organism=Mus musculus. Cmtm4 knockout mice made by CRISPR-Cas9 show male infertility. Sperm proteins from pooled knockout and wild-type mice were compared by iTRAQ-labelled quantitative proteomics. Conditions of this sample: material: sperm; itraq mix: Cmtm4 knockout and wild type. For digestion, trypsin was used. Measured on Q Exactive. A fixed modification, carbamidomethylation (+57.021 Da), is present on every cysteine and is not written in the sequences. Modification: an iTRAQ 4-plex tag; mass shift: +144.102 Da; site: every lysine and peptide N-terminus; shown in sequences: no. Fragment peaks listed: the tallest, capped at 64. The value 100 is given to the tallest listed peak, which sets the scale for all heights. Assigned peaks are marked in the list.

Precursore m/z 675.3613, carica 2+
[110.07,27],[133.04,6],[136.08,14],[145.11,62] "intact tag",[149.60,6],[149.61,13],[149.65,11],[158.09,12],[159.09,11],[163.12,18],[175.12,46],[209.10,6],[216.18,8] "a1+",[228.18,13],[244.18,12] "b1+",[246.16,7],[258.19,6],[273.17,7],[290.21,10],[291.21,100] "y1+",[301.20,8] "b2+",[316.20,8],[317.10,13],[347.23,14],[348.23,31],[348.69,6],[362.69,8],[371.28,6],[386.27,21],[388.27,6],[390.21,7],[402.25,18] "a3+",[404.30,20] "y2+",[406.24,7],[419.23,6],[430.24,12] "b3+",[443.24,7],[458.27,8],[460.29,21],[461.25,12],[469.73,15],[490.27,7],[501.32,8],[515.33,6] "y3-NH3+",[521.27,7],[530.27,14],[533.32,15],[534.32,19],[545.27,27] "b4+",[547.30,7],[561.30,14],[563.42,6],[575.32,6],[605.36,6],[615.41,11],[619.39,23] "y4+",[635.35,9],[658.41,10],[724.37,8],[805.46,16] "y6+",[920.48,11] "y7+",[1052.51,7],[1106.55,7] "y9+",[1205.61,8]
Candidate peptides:
1. VGEN[+0.9840]ADSQIK, probability 99%
Mods: deamidation on N4
Precursor mass error: +0.2 ppm
Bond coverage: 7 of 9
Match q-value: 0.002
Neutral mass: 1348.708 Da
Residues whose order the peaks leave open: A5-D6, S7-Q8